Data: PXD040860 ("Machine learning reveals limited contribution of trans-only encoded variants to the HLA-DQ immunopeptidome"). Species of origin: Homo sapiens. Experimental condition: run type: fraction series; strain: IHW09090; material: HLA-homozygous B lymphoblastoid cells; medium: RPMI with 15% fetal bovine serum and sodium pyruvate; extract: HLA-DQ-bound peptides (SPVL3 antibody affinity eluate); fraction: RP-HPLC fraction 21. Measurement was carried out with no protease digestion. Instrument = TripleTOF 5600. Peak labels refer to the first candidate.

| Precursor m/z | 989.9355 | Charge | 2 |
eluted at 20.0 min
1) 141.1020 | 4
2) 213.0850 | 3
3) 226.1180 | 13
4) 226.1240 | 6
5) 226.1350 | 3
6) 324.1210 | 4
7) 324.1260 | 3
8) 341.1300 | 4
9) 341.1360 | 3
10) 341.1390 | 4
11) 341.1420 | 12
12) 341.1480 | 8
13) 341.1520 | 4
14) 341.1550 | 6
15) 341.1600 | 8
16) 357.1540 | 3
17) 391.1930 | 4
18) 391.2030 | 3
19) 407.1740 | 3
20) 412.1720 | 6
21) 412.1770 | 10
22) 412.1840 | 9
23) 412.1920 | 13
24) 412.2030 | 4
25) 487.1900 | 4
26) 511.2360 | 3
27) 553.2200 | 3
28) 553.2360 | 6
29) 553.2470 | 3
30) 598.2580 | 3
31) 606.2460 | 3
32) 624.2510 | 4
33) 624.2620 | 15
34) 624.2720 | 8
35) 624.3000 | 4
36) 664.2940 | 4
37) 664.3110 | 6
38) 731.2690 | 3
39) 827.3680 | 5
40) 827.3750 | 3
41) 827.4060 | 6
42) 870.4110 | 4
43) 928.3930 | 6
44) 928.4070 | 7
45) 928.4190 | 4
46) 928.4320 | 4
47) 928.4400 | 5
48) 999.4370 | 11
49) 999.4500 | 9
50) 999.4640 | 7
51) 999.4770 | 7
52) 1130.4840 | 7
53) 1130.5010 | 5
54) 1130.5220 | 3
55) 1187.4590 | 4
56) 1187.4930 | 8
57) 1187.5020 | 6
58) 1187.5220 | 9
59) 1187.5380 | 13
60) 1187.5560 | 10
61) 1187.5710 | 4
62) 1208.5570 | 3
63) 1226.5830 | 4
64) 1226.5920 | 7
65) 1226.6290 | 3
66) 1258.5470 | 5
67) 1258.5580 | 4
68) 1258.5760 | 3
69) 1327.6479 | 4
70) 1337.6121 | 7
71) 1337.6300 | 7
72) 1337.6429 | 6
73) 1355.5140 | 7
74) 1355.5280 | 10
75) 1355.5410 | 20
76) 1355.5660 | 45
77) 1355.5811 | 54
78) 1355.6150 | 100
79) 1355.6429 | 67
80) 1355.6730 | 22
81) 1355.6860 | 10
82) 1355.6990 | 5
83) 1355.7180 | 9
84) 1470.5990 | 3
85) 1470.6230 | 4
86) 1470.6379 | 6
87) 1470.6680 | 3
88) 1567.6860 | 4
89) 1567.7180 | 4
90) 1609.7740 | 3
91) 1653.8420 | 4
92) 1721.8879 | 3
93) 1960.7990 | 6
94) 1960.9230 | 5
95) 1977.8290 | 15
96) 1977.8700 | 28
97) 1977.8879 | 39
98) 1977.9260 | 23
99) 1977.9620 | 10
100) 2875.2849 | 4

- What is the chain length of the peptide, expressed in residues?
  Number of residues: 18.

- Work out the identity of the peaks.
  141.1020 a2 | 226.1180 int. PAG | 341.1480 int. PQD | 391.1930 y3 | 412.1840 b4 | 606.2460 b6-18 | 624.2620 b6 | 664.3110 y5 | 827.3680 y6 | 928.4190 y7 | 999.4500 y8 | 1130.5010 y9 | 1187.5220 y10 | 1258.5470 y11 | 1337.6121 y12-18 | 1355.6150 y12 | 1470.6379 y13 | 1567.6860 y14

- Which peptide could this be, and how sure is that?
  APQDPDPAGMATYSWSRE
Reliability: secure

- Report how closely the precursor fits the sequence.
  Theory gives m/z 989.9336; the error is then +1.9 ppm.

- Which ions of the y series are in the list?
  y3, y5, y6, y7, y8, y9, y10, y11, y12, y13 and y14.

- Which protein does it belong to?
  Interleukin-12 receptor subunit beta-1 (IL12RB1, P42701), residues 387 to 404.